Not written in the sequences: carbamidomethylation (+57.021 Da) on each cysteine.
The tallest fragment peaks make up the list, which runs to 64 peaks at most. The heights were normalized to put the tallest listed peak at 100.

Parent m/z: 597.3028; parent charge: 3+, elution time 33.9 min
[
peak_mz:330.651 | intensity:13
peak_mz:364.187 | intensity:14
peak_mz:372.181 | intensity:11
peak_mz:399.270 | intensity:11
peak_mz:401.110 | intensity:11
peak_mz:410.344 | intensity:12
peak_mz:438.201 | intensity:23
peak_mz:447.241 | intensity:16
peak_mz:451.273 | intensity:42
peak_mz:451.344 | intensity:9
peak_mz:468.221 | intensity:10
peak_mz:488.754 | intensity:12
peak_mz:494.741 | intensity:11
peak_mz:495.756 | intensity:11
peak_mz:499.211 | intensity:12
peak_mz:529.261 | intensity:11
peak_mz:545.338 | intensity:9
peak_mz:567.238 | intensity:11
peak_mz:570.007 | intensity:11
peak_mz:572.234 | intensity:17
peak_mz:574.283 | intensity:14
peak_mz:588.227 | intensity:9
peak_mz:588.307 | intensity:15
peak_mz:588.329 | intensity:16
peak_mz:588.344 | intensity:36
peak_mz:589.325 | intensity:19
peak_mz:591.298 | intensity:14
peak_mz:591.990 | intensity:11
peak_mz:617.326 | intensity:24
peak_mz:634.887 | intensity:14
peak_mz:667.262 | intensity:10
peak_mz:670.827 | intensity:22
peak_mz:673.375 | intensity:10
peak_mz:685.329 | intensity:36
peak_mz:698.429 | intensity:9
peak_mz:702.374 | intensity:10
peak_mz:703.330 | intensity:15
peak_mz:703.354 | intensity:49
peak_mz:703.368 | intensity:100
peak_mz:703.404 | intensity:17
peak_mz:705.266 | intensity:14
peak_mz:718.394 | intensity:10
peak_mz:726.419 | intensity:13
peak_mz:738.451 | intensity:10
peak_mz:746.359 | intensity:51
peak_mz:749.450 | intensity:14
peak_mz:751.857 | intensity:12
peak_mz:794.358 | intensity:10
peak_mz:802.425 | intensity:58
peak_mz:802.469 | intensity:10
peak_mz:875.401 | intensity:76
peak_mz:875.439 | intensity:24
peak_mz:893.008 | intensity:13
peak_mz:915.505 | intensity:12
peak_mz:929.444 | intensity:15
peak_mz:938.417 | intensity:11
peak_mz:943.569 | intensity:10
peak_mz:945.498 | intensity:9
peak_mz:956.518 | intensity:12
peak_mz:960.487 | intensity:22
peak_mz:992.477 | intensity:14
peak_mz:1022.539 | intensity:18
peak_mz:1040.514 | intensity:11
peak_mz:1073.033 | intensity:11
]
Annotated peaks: 451.273 is y3 +YLR, 588.329 is y4 +H, 703.354 is y5 +N[+0.9840], 802.425 is y6 +V, 915.505 is y7 +L, 746.359 is b6, 875.401 is b7 +E, 438.201 is b7++, 494.741 is b8++ +L, 751.857 is b12++, 591.298 is parent-H2O+++, 372.181 is int. EEL
Top candidate: FRPTDEELVN[+0.9840]HYLR
Confidence: secure
Chemical formula: C80H120N22O25 | Calculated mass: 1788.8795 Da | Mass error: +3.9 ppm | Share of listed intensity explained: 32% | Bond coverage: 7 of 13 | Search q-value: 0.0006

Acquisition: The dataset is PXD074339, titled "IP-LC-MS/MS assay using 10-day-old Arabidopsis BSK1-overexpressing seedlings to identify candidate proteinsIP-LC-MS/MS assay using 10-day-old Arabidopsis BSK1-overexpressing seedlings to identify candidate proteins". This one is from Arabidopsis thaliana. Proteins were cut into peptides with trypsin. Recorded with CID fragmentation (instrument: timsTOF Pro).